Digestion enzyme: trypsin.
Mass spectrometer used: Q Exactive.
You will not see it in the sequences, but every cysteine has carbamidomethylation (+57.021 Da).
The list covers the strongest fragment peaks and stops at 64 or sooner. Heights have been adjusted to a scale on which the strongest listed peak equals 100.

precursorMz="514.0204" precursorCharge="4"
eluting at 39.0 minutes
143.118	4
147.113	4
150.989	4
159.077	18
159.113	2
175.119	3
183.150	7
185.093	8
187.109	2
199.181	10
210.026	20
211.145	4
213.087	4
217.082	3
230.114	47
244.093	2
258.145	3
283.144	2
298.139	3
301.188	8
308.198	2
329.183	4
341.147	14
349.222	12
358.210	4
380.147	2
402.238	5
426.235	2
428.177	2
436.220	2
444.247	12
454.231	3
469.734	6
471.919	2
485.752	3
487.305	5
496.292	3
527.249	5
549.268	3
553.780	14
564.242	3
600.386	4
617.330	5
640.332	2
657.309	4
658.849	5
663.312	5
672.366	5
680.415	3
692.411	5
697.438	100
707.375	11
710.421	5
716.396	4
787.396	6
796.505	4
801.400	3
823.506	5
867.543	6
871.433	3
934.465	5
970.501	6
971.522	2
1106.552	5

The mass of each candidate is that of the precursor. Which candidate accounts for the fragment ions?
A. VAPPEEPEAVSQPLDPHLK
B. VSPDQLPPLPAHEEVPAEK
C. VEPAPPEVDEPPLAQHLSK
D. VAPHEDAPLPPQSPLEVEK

B
Matches among the b and y ions: 2 for A, 12 for B, 2 for C and 1 for D.

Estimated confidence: confident, 99%
Identified fragments: y1 = 147.113 | a2 = 159.113 | b2 = 187.109 | y2-H2O = 258.145 | y3-H2O = 329.183 | y4-H2O = 426.235 | y4 = 444.247 | y8²⁺ = 469.734 | y13³⁺ = 471.919 | b5 = 527.249 | y10²⁺ = 553.780 | b6 = 640.332 | y12²⁺ = 658.849 | y13²⁺ = 707.375 | y7 = 801.400 | y10 = 1106.552